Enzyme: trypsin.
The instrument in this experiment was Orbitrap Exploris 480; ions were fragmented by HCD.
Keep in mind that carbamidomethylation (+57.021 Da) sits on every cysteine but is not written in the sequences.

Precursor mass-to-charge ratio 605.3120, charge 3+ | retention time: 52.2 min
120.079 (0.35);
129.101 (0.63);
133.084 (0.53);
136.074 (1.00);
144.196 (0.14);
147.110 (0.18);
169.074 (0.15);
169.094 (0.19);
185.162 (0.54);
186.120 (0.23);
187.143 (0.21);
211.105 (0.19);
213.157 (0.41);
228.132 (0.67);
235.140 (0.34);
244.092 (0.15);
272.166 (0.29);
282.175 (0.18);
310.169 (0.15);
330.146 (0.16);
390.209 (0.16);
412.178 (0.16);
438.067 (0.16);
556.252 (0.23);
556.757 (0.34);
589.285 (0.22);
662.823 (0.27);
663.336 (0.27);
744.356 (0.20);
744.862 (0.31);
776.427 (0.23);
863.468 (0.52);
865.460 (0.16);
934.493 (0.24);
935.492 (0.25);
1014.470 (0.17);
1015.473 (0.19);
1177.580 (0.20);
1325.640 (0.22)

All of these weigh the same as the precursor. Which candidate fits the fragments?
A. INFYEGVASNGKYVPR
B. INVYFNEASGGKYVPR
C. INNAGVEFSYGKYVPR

(B)
Matched b and y ions per candidate: 2 for A, 8 for B and 2 for C.

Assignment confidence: very strong, 99%
Fragment matches: 272.166 (y2 +PR), 186.120 (y3++ +V), 776.427 (y7), 863.468 (y8 +S), 934.493 (y9 +A), 1177.580 (y11 +NE), 589.285 (y11++), 662.823 (y12++ +F), 744.356 (y13++ +Y), 228.132 (b2 +IN), 211.105 (b2-NH3), 310.169 (b3-NH3), 120.079 (immonium F), 136.074 (immonium Y), 744.862 (y13++ M+1), 935.492 (y9 M+1)